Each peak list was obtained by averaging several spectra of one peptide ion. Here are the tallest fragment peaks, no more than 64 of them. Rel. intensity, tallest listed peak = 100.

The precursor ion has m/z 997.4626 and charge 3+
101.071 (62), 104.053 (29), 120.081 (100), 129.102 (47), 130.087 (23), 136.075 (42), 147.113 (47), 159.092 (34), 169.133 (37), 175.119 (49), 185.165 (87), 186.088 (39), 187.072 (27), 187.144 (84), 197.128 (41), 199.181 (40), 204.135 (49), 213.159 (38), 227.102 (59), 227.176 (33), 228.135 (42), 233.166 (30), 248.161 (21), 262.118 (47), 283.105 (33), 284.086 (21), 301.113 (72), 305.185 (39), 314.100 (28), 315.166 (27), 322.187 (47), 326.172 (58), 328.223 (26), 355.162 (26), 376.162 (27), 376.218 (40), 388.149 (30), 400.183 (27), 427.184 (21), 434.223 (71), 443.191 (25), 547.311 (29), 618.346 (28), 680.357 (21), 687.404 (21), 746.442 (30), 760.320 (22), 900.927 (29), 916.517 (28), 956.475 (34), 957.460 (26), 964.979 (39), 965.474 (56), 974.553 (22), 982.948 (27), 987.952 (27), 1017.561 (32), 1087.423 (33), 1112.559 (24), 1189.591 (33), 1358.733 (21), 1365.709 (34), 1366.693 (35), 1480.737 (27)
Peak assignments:
| m/z | ion |
|---|---|
| 147.113 | y1 |
| 204.135 | y2 |
| 434.223 | y4 |
| 547.311 | y5 |
| 618.346 | y6 |
| 916.517 | y9 |
| 1017.561 | y10 |
| 187.072 | b2 |
| 301.113 | b3 |
| 388.149 | b4 |
| 1087.423 | b10 |
| 129.102 | y1-H2O |
| 130.087 | y1-NH3 |
| 315.166 | y3-H2O |
| 283.105 | b3-H2O |
| 284.086 | b3-NH3 |
| 104.053 | imm. M |
| 120.081 | imm. F |
Call: ADNSMFIGNDPVTDETMITALNALTEGK and a sodium ion in place of a proton (+21.982 Da), position not fixed by the fragments
Confidence in the match: 0.90

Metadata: Sample organism: Escherichia coli. The fragments were produced by HCD.